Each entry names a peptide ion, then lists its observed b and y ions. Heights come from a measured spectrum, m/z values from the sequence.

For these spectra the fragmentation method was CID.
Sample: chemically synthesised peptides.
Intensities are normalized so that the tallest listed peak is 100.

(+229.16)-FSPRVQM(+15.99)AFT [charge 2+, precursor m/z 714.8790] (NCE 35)
BEGIN PEAKS
267.134 (I=2) (y2);
377.239 (I=12) (b1);
408.750 (I=1) (b5++);
464.271 (I=16) (b2);
472.779 (I=8) (b6++);
526.763 (I=4) (y9++);
546.297 (I=13) (b7++);
581.816 (I=21) (b8++);
655.350 (I=100) (b9++);
717.424 (I=2) (b4);
816.493 (I=1) (b5);
944.552 (I=4) (b6);
965.487 (I=11) (y8);
1052.519 (I=15) (y9);
1091.587 (I=2) (b7);
1162.624 (I=3) (b8)
END PEAKS

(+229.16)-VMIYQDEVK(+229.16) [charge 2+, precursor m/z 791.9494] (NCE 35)
BEGIN PEAKS
329.239 (I=40) (b1);
376.276 (I=42) (y1);
460.279 (I=62) (b2);
475.344 (I=32) (y2);
573.363 (I=55) (b3);
604.387 (I=89) (y3);
719.414 (I=32) (y4);
736.427 (I=33) (b4);
847.472 (I=21) (y5);
864.485 (I=23) (b5);
979.512 (I=100) (b6);
1010.536 (I=87) (y6);
1108.555 (I=33) (b7);
1123.620 (I=35) (y7);
1207.623 (I=26) (b8);
1254.660 (I=57) (y8)
END PEAKS

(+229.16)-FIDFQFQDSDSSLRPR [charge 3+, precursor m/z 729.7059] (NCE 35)
BEGIN PEAKS
271.182 (I=2) (y4++);
272.172 (I=13) (y2);
314.698 (I=2) (y5++);
358.214 (I=100) (y6++);
377.239 (I=8) (b1);
415.728 (I=1) (y7++);
428.273 (I=8) (y3);
459.244 (I=49) (y8++);
490.323 (I=10) (b2);
516.757 (I=4) (y9++);
541.357 (I=5) (y4);
580.786 (I=1) (y10++);
605.350 (I=72) (b3);
628.389 (I=4) (y5);
654.321 (I=10) (y11++);
715.421 (I=34) (y6);
718.350 (I=6) (y12++);
752.418 (I=13) (b4);
791.884 (I=82) (y13++);
830.448 (I=2) (y7);
849.398 (I=5) (y14++);
880.477 (I=35) (b5);
905.940 (I=17) (y15++);
917.480 (I=10) (y8);
958.473 (I=22) (b14++);
1006.999 (I=14) (b15++);
1027.545 (I=8) (b6);
1032.507 (I=4) (y9);
1155.604 (I=4) (b7);
1160.565 (I=1) (y10);
1270.631 (I=20) (b8);
1472.690 (I=18) (b10)
END PEAKS

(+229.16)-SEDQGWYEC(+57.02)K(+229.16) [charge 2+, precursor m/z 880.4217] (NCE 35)
BEGIN PEAKS
317.202 (I=4) (b1);
376.276 (I=7) (y1);
446.245 (I=14) (b2);
536.306 (I=28) (y2);
561.272 (I=100) (b3);
665.349 (I=15) (y3);
689.330 (I=13) (b4);
746.352 (I=10) (b5);
828.412 (I=27) (y4);
932.431 (I=17) (b6);
1014.492 (I=10) (y5);
1071.513 (I=21) (y6);
1095.495 (I=12) (b7);
1199.572 (I=60) (y7);
1224.537 (I=20) (b8);
1314.599 (I=11) (y8);
1384.568 (I=6) (b9);
1443.641 (I=4) (y9)
END PEAKS

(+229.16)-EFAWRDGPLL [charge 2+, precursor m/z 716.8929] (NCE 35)
BEGIN PEAKS
342.239 (I=2) (y3);
359.213 (I=17) (b1);
399.260 (I=2) (y4);
460.253 (I=10) (b5++);
506.281 (I=11) (b2);
514.287 (I=3) (y5);
517.766 (I=100) (b6++);
537.790 (I=8) (y9++);
546.277 (I=7) (b7++);
577.318 (I=20) (b3);
594.804 (I=16) (b8++);
651.346 (I=32) (b9++);
670.388 (I=5) (y6);
763.398 (I=11) (b4);
856.468 (I=10) (y7);
919.499 (I=2) (b5);
927.505 (I=12) (y8);
1034.526 (I=5) (b6);
1074.573 (I=43) (y9);
1091.547 (I=2) (b7)
END PEAKS

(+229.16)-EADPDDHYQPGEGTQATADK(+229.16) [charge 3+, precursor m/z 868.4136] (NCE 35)
BEGIN PEAKS
359.213 (I=7) (b1);
376.276 (I=24) (y1);
430.250 (I=7) (b2);
491.303 (I=14) (y2);
505.225 (I=29) (b7++);
545.277 (I=100) (b3);
562.340 (I=8) (y3);
586.757 (I=14) (b8++);
642.330 (I=6) (b4);
650.786 (I=51) (b9++);
652.338 (I=61) (y11++);
663.387 (I=14) (y4);
699.312 (I=3) (b10++);
716.367 (I=7) (y12++);
727.823 (I=3) (b11++);
734.425 (I=17) (y5);
757.357 (I=28) (b5);
792.344 (I=11) (b12++);
797.899 (I=6) (y13++);
820.855 (I=11) (b13++);
871.379 (I=1) (b14++);
872.383 (I=10) (b6);
923.942 (I=19) (y15++);
935.408 (I=8) (b15++);
963.531 (I=4) (y7);
981.456 (I=1) (y16++);
1009.442 (I=10) (b7);
1020.552 (I=18) (y8);
1021.450 (I=35) (b17++);
1029.982 (I=54) (y17++);
1056.969 (I=4) (b18++);
1087.495 (I=3) (y18++);
1114.483 (I=12) (b19++);
1149.595 (I=4) (y9);
1172.506 (I=10) (b8);
1206.616 (I=7) (y10);
1300.564 (I=22) (b9);
1303.669 (I=51) (y11);
1431.728 (I=3) (y12);
1594.791 (I=1) (y13)
END PEAKS

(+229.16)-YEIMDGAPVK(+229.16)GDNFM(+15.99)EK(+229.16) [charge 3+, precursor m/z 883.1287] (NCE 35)
BEGIN PEAKS
376.276 (I=25) (y1);
393.234 (I=12) (b1);
522.276 (I=50) (b2);
635.360 (I=38) (b3);
766.401 (I=25) (b4);
781.936 (I=12) (b10++);
810.447 (I=12) (b11++);
819.950 (I=50) (y10++);
855.468 (I=38) (y11++);
867.960 (I=100) (b12++);
913.465 (I=25) (y5);
1007.013 (I=12) (y14++);
1009.486 (I=38) (b7);
1063.555 (I=12) (y15++);
1136.555 (I=12) (b16++)
END PEAKS

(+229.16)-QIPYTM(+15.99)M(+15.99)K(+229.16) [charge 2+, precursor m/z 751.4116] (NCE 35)
BEGIN PEAKS
358.229 (I=56) (b1);
376.276 (I=4) (y1);
471.313 (I=99) (b2);
516.259 (I=2) (y6++);
523.311 (I=4) (y2);
568.366 (I=1) (b3);
572.801 (I=6) (y7++);
670.347 (I=3) (y3);
731.429 (I=7) (b4);
771.394 (I=4) (y4);
832.477 (I=4) (b5);
934.458 (I=2) (y5);
979.512 (I=3) (b6);
1031.510 (I=100) (y6);
1126.547 (I=2) (b7);
1144.594 (I=18) (y7)
END PEAKS

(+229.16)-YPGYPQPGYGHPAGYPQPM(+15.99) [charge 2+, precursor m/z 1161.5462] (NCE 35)
BEGIN PEAKS
393.234 (I=41) (b1);
488.217 (I=24) (y4);
490.286 (I=6) (b2);
547.308 (I=14) (b3);
645.782 (I=2) (y12++);
651.281 (I=2) (y5);
708.302 (I=5) (y6);
710.371 (I=56) (b4);
723.854 (I=13) (b11++);
758.338 (I=3) (y14++);
779.339 (I=11) (y7);
807.424 (I=2) (b5);
807.899 (I=24) (b13++);
836.409 (I=8) (b14++);
876.392 (I=66) (y8);
888.396 (I=1) (y16++);
916.907 (I=7) (y17++);
917.941 (I=100) (b15++);
935.482 (I=76) (b6);
966.468 (I=86) (b16++);
1013.451 (I=12) (y9);
1032.535 (I=87) (b7);
1070.472 (I=19) (y10);
1089.557 (I=15) (b8);
1252.620 (I=13) (b9);
1290.557 (I=5) (y12);
1309.641 (I=11) (b10);
1387.610 (I=21) (y13);
1446.700 (I=67) (b11);
1612.721 (I=15) (y15);
1614.790 (I=38) (b13);
1671.812 (I=4) (b14);
1834.875 (I=29) (b15);
1929.859 (I=4) (y18);
1931.928 (I=40) (b16)
END PEAKS

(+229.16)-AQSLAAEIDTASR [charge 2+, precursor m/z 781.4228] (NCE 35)
BEGIN PEAKS
262.151 (I=1) (y2);
301.207 (I=13) (b1);
333.188 (I=3) (y3);
429.266 (I=19) (b2);
434.236 (I=99) (y4);
516.298 (I=20) (b3);
549.263 (I=8) (y5);
629.382 (I=33) (b4);
662.347 (I=31) (y6);
700.419 (I=41) (b5);
771.456 (I=23) (b6);
791.389 (I=6) (y7);
862.427 (I=23) (y8);
900.499 (I=56) (b7);
933.464 (I=32) (y9);
1013.583 (I=15) (b8);
1046.548 (I=15) (y10);
1128.610 (I=100) (b9);
1133.580 (I=24) (y11);
1229.657 (I=4) (b10);
1261.638 (I=16) (y12);
1300.695 (I=4) (b11);
1387.727 (I=6) (b12)
END PEAKS

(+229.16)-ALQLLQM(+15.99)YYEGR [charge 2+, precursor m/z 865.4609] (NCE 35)
BEGIN PEAKS
542.350 (I=1) (b3);
655.434 (I=2) (b4);
768.518 (I=2) (b5);
834.345 (I=100) (y6);
896.577 (I=1) (b6)
END PEAKS

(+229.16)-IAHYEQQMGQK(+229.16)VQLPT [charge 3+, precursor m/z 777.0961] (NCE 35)
BEGIN PEAKS
330.202 (I=2) (y3);
486.261 (I=7) (b6++);
550.337 (I=22) (y8++);
551.350 (I=7) (b3);
615.811 (I=10) (b8++);
644.321 (I=7) (b9++);
708.351 (I=12) (b10++);
843.456 (I=5) (b5);
886.980 (I=24) (b11++);
914.587 (I=5) (y6);
936.514 (I=34) (b12++);
1000.543 (I=41) (b13++);
1042.646 (I=2) (y7);
1057.085 (I=100) (b14++);
1099.573 (I=7) (b7);
1230.614 (I=2) (b8)
END PEAKS

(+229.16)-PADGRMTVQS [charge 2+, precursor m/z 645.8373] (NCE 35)
BEGIN PEAKS
234.108 (I=1) (y2);
363.708 (I=4) (b5++);
398.260 (I=6) (b2);
429.229 (I=2) (b6++);
479.753 (I=6) (b7++);
513.287 (I=97) (b3);
529.287 (I=8) (b8++);
570.308 (I=2) (b4);
593.316 (I=66) (b9++);
726.410 (I=2) (b5);
778.388 (I=100) (y7);
893.415 (I=5) (y8);
958.498 (I=1) (b7);
964.452 (I=3) (y9);
1057.566 (I=4) (b8)
END PEAKS

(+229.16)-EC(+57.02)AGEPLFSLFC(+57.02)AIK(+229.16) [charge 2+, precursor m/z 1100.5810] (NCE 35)
BEGIN PEAKS
359.213 (I=6) (b1);
376.276 (I=28) (y1);
489.360 (I=11) (y2);
519.243 (I=13) (b2);
560.397 (I=9) (y3);
590.281 (I=15) (b3);
647.302 (I=22) (b4);
664.386 (I=1) (y9++);
712.912 (I=5) (y10++);
720.428 (I=19) (y4);
776.345 (I=100) (b5);
777.434 (I=24) (y11++);
805.944 (I=4) (y12++);
841.463 (I=4) (y13++);
867.496 (I=37) (y5);
873.397 (I=7) (b6);
921.478 (I=3) (y14++);
980.580 (I=16) (y6);
986.481 (I=31) (b7);
1067.612 (I=39) (y7);
1133.550 (I=14) (b8);
1214.681 (I=26) (y8);
1220.582 (I=14) (b9);
1327.765 (I=3) (y9);
1333.666 (I=10) (b10);
1424.817 (I=99) (y10);
1480.734 (I=10) (b11);
1553.860 (I=3) (y11);
1610.881 (I=12) (y12);
1640.765 (I=5) (b12);
1681.918 (I=6) (y13);
1711.802 (I=9) (b13);
1824.886 (I=17) (b14);
1841.949 (I=8) (y14)
END PEAKS